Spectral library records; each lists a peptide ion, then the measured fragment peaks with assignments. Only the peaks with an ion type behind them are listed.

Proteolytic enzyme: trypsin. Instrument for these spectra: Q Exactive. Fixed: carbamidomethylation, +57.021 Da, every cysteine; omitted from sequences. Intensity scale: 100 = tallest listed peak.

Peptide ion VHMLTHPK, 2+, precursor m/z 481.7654
237.13, 100 <b2+>
432.23, 94 <y7++>
244.17, 80 <y2+>
726.40, 76 <y6+>
110.07, 66 <immonium H>
209.14, 31 <a2+>
368.18, 28 <b3+>
595.36, 21 <y5+>
226.15, 19 <y2-H2O+>
70.07, 17 <immonium P>
72.08, 15 <immonium V>
129.10, 15 <y1-H2O+>
84.08, 13 <immonium K-NH3>
269.11, 11 <int(HM)>
423.23, 10 <y7-H2O++>
147.11, 10 <y1+>
381.22, 9 <y3+>
352.20, 7 <int(LTH)>
564.29, 7 <b5-H2O+>
239.11, 6 <int(TH)>
582.31, 5 <b5+>
719.36, 5 <b6+>
708.39, 4 <y6-H2O+>
211.12, 4 <int(TH-CO)>
101.11, 4 <immonium K>
701.35, 4 <b6-H2O+>
363.21, 4 <y3-H2O+>
691.37, 4 <a6+>
235.12, 3 <int(HP)>
863.45, 3 <y7+>
334.19, 3 <int(LTH-H2O)>
241.11, 2 <int(HM-CO)>
472.76, 2 <precursor-H2O++>
360.19, 2 <b6++>
577.35, 2 <y5-H2O+>
382.19, 2 <int(HML)>
86.10, 2 <immonium L/I>
Confidence: confident

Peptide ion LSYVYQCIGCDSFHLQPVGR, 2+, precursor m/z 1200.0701
428.26, 100 <y4+>
1372.64, 58 <y12+>
346.18, 34 <b3-H2O+>
1645.76, 30 <y14+>
556.32, 30 <y5+>
1936.89, 24 <y16+>
1040.56, 23 <y9+>
1485.73, 23 <y13+>
364.19, 22 <b3+>
806.46, 20 <y7+>
669.40, 20 <y6+>
1971.89, 17 <b16+>
232.14, 17 <y2+>
1773.82, 16 <y15+>
463.26, 15 <b4+>
969.45, 13 <y16++ isotope>
435.26, 12 <a4+>
1155.59, 11 <y10+>
1315.62, 10 <y11+>
968.94, 9 <y16++>
1756.80, 9 <y15-NH3+>
1843.81, 9 <b15+>
292.13, 8 <int(YQ)>
1730.74, 8 <b14+>
350.17, 7 <int(SYV)>
235.14, 7 <int(YV-CO)>
953.54, 7 <y8+>
539.29, 7 <y5-NH3+>
175.12, 7 <y1+>
878.90, 6 <y15-NH3++>
823.39, 6 <y14++>
1191.56, 6 <precursor-NH3++>
263.14, 5 <int(YV)>
626.32, 5 <b5+>
1100.51, 5 <y18++ isotope>
452.16, 5 <int(YQC)>
1018.48, 5 <y17++>
598.32, 4 <a5+>
887.92, 4 <y15++ isotope>
251.10, 4 <int(SY)>
754.38, 4 <b6+>
513.23, 4 <int(SYVY)>
878.41, 4 <y15-H2O++>
391.20, 4 <int(VYQ)>
201.12, 4 <b2+>
1628.73, 3 <y14-NH3+>
914.41, 3 <b7+>
1100.01, 3 <y18++>
331.21, 3 <y3+>
887.41, 3 <y15++>
Confidence: confident

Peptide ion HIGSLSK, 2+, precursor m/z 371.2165
110.07, 100 <immonium H>
223.16, 63 <a2+>
129.10, 39 <y1-H2O+>
251.15, 37 <b2+>
84.08, 36 <immonium K-NH3>
234.14, 32 <y2+>
491.28, 32 <y5+>
147.11, 29 <y1+>
130.09, 28 <y1-NH3+>
86.10, 22 <immonium L/I>
604.37, 19 <y6+>
60.05, 14 <immonium S>
395.20, 14 <b4+>
216.13, 12 <y2-H2O+>
490.28, 9 <b5-H2O+>
377.19, 9 <b4-H2O+>
508.29, 8 <b5+>
480.29, 7 <a5+>
258.14, 6 <int(IGS)>
240.13, 6 <int(IGS-H2O)>
362.21, 5 <precursor-H2O++>
101.11, 4 <immonium K>
595.32, 4 <b6+>
577.31, 4 <b6-H2O+>
345.18, 4 <int(GSLS)>
473.27, 3 <y5-H2O+>
434.26, 3 <y4+>
347.23, 3 <y3+>
308.17, 2 <b3+>
290.16, 2 <b3-H2O+>
201.12, 2 <int(SL)>
217.12, 2 <y2-NH3+>
567.32, 2 <a6+>
171.11, 2 <int(IG)>
288.15, 1 <int(SLS)>
586.36, 1 <y6-H2O+>
367.21, 1 <a4+>
Confidence: confident

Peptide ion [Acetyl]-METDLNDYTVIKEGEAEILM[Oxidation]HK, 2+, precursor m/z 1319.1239
519.17, 100 <b4+>
284.17, 83 <y2+>
544.29, 80 <y4+>
632.26, 73 <b5+>
501.16, 68 <b4-H2O+>
1300.66, 68 <y11+>
303.10, 66 <b2+>
1413.74, 55 <y12+>
431.21, 53 <y3+>
1172.56, 50 <y10+>
861.33, 50 <b7+>
1043.52, 45 <y9+>
266.16, 40 <y2-H2O+>
346.13, 40 <int(ETD)>
328.11, 37 <int(ETD-H2O)>
1613.85, 36 <y14+>
1512.81, 28 <y13+>
404.15, 28 <b3+>
657.38, 28 <y5+>
1206.50, 26 <b10-H2O+>
857.46, 25 <y7+>
386.14, 24 <b3-H2O+>
Confidence: confident